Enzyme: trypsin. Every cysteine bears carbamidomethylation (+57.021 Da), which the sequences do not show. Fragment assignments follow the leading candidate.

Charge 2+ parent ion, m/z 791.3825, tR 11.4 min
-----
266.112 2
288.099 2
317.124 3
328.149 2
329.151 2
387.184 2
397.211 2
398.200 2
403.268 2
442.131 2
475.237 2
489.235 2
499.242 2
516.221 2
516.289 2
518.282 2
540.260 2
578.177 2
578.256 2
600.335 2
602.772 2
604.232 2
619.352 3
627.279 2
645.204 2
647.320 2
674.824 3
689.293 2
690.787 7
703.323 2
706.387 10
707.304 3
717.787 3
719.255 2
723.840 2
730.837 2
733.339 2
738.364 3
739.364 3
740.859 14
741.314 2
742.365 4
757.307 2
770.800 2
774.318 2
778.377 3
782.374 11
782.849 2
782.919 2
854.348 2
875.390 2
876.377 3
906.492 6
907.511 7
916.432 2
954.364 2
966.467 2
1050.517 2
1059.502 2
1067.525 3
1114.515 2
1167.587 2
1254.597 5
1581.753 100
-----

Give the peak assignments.
328.149 b3+
516.221 b5+
619.352 y5+
706.387 y6+
740.859 y13++
782.374 precursor-H2O++
876.377 b8+
906.492 y8+
1167.587 y10+
1254.597 y11+
1581.753 precursor+

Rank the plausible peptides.
- TPESTCSLSSPFLR | 99%